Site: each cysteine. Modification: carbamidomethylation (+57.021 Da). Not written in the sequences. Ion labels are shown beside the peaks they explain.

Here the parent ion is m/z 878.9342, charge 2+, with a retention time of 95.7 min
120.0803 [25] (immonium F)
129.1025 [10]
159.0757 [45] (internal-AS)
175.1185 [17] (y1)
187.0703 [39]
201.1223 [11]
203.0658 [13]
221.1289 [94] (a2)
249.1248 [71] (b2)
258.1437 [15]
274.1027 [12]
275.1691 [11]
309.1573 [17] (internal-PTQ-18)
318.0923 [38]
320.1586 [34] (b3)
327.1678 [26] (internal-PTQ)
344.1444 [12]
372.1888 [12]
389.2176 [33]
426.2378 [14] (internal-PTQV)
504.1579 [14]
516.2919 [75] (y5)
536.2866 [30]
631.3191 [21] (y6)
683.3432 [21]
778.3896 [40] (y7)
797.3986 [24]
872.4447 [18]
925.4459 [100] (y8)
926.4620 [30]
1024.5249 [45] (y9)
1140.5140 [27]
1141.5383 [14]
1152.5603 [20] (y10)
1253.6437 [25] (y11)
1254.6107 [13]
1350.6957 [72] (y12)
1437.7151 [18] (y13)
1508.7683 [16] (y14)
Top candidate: TFASPTQVFFDGANVR
Probability correct: 99%
Mods: none; Chemical formula: C80H117N21O24; Mass error: -2.4 ppm; Share of listed intensity explained: 66%; Measured neutral mass: 1755.854 Da; Residues the ladder does not order: T1-F2, G12-V15

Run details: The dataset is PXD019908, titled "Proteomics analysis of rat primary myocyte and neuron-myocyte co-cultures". This one is from Rattus norvegicus. The study asks how sympathetic neurons affect cardiomyocyte network dynamics and conduction, using neonatal rat cardiomyocyte monocultures and sympathetic stellate neuron–cardiomyocyte co-cultures. Label-free proteomics compared co-cultures with myocyte monocultures. Only the co-culture runs are in this set. The sample: material: neonatal cardiomyocyte and sympathetic neuron co-culture cells; treatment: co-culture with sympathetic stellate neurons. The digestion used trypsin. What were the spectra measured on? Q Exactive.